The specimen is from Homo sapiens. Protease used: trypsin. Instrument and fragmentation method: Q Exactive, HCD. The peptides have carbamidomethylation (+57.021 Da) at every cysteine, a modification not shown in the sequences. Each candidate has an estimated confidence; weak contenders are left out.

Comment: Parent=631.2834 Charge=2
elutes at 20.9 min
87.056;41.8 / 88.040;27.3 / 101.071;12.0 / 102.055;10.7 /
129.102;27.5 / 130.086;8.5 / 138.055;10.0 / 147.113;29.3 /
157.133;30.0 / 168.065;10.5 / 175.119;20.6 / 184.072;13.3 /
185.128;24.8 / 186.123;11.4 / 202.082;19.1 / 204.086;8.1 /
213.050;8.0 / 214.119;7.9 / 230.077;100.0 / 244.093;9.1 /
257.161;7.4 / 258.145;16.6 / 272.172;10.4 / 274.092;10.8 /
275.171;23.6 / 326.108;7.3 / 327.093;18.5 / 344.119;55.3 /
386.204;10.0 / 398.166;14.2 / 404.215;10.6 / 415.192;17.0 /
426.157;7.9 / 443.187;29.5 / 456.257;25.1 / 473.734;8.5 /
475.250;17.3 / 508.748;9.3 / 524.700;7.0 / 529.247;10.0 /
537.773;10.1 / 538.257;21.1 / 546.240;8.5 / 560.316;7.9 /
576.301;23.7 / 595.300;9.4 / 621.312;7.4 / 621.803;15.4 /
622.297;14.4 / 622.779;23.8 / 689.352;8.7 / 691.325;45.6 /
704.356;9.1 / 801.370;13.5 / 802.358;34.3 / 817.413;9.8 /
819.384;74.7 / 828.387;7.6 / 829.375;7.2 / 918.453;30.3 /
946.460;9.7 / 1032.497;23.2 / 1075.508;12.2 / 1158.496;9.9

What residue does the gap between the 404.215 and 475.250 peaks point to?
Subtraction gives 71.035, which matches the residue mass of alanine (A) (71.037).

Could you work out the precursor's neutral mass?
The neutral mass is 1260.552 Da, from (m/z − 1.00728) × 2.

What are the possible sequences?
- NDNVQDTAEQK (prob. 0.99)

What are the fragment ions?
230.077 b2
819.384 y7
344.119 b3
691.325 y6
87.056 a1
802.358 y7-NH3
918.453 y8
443.187 b4
147.113 y1
129.102 y1-H2O
88.040 imm(D)
622.779 prec-NH3++
576.301 y5
275.171 y2
1032.497 y9
202.082 a2
327.093 b3-NH3
475.250 y4
415.192 a4
258.145 y2-NH3
801.370 y7-H2O
101.071 imm(Q)
186.123 internal NV-CO
102.055 imm(E)
404.215 y3
386.204 y3-H2O
244.093 internal QD
130.086 y1-NH3
213.050 b2-NH3
426.157 b4-NH3
214.119 internal NV
257.161 y2-H2O
326.108 b3-H2O
Probably mixed in: ALEEQEKQER [z=2] - y1 175.119, b2 185.128, y4 560.316, y5 689.352, y6 817.413, y7 946.460